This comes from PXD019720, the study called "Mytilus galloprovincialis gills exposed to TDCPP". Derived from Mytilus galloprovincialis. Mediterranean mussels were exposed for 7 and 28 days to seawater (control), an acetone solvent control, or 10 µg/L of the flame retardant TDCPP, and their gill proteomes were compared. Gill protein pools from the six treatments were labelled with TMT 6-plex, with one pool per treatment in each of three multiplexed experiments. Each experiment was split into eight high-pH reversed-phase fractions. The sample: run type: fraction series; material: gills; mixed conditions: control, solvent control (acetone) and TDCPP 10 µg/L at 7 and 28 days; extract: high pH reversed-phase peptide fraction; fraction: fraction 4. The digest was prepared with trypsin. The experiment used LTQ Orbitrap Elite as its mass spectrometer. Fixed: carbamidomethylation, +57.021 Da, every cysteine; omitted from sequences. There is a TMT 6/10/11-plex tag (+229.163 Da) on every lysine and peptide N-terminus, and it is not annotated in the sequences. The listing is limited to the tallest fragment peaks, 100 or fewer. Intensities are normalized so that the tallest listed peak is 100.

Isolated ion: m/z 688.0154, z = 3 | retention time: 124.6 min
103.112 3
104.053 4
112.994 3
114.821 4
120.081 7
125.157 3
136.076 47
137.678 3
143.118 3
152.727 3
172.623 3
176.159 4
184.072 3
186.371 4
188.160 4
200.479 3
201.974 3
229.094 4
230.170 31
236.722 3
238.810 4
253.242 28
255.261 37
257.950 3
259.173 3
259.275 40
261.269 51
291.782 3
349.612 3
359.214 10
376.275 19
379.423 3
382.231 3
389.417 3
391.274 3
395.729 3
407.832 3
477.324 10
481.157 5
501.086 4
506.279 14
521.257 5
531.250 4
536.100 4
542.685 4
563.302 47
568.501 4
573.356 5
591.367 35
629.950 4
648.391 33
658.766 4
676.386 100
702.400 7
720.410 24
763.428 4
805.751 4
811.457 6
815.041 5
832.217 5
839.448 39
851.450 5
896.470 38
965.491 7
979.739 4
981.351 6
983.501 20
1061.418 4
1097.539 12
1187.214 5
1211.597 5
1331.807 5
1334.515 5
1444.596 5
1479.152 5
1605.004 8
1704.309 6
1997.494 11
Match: EFGLYGSNNMENTK (prob. 99%)
PTMs: only the fixed ones
Molecular formula: C84[13C]8H142N20[15N]2O29S
Explained intensity: 60%
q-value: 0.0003
Observed mass: 2061.024 Da
Stretches of unproven order: none
Assignments: 104.05 -> M immonium | 120.08 -> F immonium | 136.08 -> Y immonium | 229.09 -> NN internal | 230.17 -> cleaved tag | 359.21 -> b1 | 376.28 -> y1 | 477.32 -> y2 | 506.28 -> b2 | 563.30 -> b3 | 573.36 -> y3-18 | 591.37 -> y3 | 648.39 -> a4 | 676.39 -> b4 | 702.40 -> y4-18 | 720.41 -> y4 | 811.46 -> a5 | 839.45 -> b5 | 851.45 -> y5 | 896.47 -> b6 | 965.49 -> y6 | 983.50 -> b7 | 1097.54 -> b8 | 1211.60 -> b9